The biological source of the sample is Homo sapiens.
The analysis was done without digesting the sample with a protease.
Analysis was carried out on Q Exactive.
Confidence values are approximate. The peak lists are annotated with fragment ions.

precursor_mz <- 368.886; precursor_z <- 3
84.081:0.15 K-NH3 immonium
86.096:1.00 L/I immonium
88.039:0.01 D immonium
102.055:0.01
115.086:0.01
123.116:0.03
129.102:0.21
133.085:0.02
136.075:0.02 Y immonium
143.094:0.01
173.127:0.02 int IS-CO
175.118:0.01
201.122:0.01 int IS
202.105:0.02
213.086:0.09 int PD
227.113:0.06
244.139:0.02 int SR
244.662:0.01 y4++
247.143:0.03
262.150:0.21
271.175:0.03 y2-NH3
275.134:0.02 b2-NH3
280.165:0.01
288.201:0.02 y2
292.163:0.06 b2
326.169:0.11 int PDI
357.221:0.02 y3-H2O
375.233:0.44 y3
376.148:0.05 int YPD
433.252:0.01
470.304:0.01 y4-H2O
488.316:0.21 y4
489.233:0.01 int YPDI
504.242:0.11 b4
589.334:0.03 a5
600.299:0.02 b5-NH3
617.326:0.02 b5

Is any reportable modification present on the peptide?
No, there is none to report.

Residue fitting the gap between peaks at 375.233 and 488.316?
The difference is 113.083, which corresponds to leucine or isoleucine (L/I), residue mass 113.084.

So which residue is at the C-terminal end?
It is leucine or isoleucine (L/I).

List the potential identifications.
  KYPDIISRI (almost certain)

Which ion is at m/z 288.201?
What appears at m/z 288.201 is y2, namely the last 2 residues (RI), charge 1+.

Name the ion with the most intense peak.
At m/z 86.096: L/I immonium, corresponding to the immonium ion of leucine or isoleucine.

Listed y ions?
y2, y3 and y4.

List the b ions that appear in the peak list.
b2, b4 and b5.